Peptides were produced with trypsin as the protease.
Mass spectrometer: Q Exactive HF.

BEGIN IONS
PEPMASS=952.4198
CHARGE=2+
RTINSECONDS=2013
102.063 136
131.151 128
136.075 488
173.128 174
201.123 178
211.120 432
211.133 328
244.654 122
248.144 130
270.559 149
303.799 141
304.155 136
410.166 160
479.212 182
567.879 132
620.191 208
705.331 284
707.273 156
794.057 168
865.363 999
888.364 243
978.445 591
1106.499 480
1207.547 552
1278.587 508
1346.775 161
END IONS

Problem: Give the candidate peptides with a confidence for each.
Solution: VTYDM(ox)ATQIC(cam)C(cam)GNQVK (prob. 99%)

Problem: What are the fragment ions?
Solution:
m/z 136.075: Y immonium
m/z 173.128: a2
m/z 201.123: b2
m/z 479.212: b4
m/z 705.331: y6
m/z 865.363: y7
m/z 978.445: y8
m/z 1106.499: y9
m/z 1207.547: y10
m/z 1278.587: y11